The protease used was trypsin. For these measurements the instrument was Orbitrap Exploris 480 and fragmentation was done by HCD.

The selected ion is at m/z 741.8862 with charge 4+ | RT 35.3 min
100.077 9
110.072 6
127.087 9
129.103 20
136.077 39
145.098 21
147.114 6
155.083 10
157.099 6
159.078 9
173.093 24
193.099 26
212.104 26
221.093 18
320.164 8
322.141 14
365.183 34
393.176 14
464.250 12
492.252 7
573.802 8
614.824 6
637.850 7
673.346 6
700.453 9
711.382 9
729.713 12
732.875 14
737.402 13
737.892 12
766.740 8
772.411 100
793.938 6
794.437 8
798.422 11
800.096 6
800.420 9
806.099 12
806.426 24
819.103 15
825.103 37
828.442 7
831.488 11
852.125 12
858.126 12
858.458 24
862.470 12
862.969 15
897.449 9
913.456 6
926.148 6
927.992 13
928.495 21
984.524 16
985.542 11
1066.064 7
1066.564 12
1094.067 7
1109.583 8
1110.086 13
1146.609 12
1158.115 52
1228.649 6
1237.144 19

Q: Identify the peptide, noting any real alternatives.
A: ATGYVGTPSYLMHLAQKGEEMGLNLRK (firm, 99%)

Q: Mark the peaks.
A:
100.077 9 ?
110.072 6 imm(H)
127.087 9 ?
129.103 20 y1-H2O
136.077 39 imm(Y)
145.098 21 a2
147.114 6 y1
155.083 10 b2-H2O
157.099 6 int VG
159.078 9 int TG
173.093 24 b2
193.099 26 int GY-CO
212.104 26 b3-H2O
221.093 18 int GY
320.164 8 int GYV
322.141 14 int TGY
365.183 34 a4
393.176 14 b4
464.250 12 a5
492.252 7 b5
573.802 8 y10^2
614.824 6 ?
637.850 7 y11^2
673.346 6 ?
700.453 9 y6
711.382 9 ?
729.713 12 ?
732.875 14 ?
737.402 13 y13^2
737.892 12 ?
766.740 8 ?
772.411 100 y20^3
793.938 6 y14^2
794.437 8 y14^2 iso1
798.422 11 ?
800.096 6 ?
800.420 9 ?
806.099 12 y21^3
806.426 24 ?
819.103 15 ?
825.103 37 y22^3
828.442 7 ?
831.488 11 y7
852.125 12 ?
858.126 12 y23^3
858.458 24 y23^3 iso1
862.470 12 y15^2
862.969 15 y15^2 iso1
897.449 9 ?
913.456 6 ?
926.148 6 ?
927.992 13 y16^2
928.495 21 y16^2 iso1
984.524 16 y17^2
985.542 11 ?
1066.064 7 y18^2
1066.564 12 y18^2 iso1
1094.067 7 ?
1109.583 8 y19^2
1110.086 13 y19^2 iso1
1146.609 12 y10
1158.115 52 y20^2
1228.649 6 y22-NH3^2
1237.144 19 y22^2

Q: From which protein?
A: Phenylacetate--CoA ligase family protein (C3Y92_07680, A0A4P6HKR7, Solidesulfovibrio carbinolicus), residues 180 to 206.

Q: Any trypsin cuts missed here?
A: missed=2; after K17 and R26.

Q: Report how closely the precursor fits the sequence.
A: Against the calculated m/z of 741.8822, the error is +5.4 ppm.

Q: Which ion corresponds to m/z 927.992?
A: The ion at m/z 927.992 is y16^2, corresponding to the last 16 residues (MHLAQKGEEMGLNLRK), charge 2+.